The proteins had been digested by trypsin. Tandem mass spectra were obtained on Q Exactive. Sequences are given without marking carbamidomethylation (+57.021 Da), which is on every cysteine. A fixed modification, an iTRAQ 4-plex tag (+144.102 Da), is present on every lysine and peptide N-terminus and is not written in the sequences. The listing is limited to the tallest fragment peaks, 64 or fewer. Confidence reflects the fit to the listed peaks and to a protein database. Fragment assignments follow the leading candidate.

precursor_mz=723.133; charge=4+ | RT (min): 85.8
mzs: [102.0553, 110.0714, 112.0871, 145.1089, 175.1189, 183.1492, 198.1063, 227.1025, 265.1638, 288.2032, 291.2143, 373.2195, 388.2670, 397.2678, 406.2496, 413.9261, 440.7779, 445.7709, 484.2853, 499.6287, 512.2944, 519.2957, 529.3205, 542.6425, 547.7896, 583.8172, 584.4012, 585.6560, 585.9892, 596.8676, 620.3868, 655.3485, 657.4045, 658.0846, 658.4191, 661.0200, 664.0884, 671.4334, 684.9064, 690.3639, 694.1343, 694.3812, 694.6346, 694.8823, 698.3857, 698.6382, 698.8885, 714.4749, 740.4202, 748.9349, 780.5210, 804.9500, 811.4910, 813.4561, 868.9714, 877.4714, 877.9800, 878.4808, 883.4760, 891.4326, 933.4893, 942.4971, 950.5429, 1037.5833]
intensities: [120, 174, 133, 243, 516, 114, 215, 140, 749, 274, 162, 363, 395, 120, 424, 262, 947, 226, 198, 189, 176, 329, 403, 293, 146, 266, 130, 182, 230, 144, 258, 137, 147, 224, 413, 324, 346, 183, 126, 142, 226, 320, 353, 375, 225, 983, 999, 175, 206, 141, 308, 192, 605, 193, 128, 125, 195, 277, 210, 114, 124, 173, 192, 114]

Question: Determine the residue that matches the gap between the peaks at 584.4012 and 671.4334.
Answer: Delta = 87.0322; match: serine (S) (residue mass 87.0320).

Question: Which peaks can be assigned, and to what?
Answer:
- y1, 175.1189
- y3, 373.2195
- y4, 529.3205
- y4^2, 265.1638
- y8^2, 484.2853
- y9^2, 620.3868
- y9^3, 413.9261
- y10^2, 684.9064
- y11^2, 748.9349
- y11^3, 499.6287
- y12^2, 813.4561
- y12^3, 542.6425
- y13^2, 877.9800
- y13^3, 585.6560
- y14^2, 942.4971
- y15^3, 661.0200
- b4, 584.4012
- b5, 671.4334
- y4-NH3, 512.2944
- y8-NH3, 950.5429
- y11-NH3^2, 740.4202
- y12-NH3^2, 804.9500
- y13-H2O^2, 868.9714
- y14-H2O^2, 933.4893
- b2-NH3, 397.2678
- b7-H3PO4, 811.4910
- b7-H3PO4^2, 406.2496
- b9-H3PO4, 1037.5833
- b9-H3PO4^2, 519.2957
- b10-H3PO4^2, 583.8172
- prec-H3PO4^4, 698.6382
- int. PE, 227.1025
- imm. E, 102.0553
- imm. R-NH3, 112.0871
- tag ion, 145.1089
- y13^3 13C, 585.9892
- prec-H3PO4^4 13C, 698.8885
- y13^2 13C, 878.4808

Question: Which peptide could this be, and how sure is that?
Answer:
* RILGSAS(+79.97)PEEEQEKPILDRPTR (very likely)

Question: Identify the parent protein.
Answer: SUZ RNA-binding domain-containing (Szrd1, Q6NXN1), residues 101 to 122.

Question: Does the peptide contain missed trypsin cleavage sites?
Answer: The chain stayed uncut after R1, which makes 1.

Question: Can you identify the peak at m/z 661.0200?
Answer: m/z 661.0200 is y15^3: the last 15 residues (PEEEQEKPILDRPTR), charge 3+.